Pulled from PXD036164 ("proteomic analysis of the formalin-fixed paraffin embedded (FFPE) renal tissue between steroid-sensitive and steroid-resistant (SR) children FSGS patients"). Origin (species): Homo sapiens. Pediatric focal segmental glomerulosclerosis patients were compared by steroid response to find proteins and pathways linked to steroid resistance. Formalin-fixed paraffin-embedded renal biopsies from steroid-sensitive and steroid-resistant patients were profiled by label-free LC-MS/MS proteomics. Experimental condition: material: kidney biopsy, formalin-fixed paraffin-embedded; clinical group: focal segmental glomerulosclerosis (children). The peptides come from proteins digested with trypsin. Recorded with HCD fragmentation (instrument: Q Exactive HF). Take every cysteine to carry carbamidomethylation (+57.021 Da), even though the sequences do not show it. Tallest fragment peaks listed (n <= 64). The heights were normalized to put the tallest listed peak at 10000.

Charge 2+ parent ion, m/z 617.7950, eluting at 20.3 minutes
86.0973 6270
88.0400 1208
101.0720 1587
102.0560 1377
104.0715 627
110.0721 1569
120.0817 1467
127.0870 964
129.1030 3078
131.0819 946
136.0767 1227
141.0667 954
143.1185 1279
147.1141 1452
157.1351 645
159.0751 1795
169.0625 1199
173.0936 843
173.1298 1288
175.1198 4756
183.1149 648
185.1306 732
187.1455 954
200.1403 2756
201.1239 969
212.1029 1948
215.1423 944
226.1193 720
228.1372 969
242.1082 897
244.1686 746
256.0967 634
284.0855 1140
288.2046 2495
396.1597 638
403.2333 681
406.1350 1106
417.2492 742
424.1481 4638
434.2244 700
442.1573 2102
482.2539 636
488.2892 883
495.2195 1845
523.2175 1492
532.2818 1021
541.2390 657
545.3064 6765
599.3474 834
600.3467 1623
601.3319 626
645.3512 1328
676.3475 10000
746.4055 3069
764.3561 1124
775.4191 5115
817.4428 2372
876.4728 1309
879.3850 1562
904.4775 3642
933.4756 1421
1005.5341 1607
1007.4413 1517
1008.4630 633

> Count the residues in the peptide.
Its length is 10 residues.

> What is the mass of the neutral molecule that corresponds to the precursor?
1233.575 Da, which is the difference m/z − 1.00728 multiplied by 2.

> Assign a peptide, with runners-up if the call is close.
NLQDAMQVCR (secure, 99%)

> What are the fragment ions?
86.0973 imm(L/I), 88.0400 imm(D), 101.0720 imm(Q), 175.1198 y1, 200.1403 a2, 228.1372 b2, 434.2244 y3, 495.2195 y8-H2O^2, 764.3561 y6, 879.3850 y7, 1007.4413 y8
Looks chimeric with: ASATSATLELDR/2 at m/z 617.82, with 403.2333 y3, 746.4055 y6, 817.4428 y7, 904.4775 y8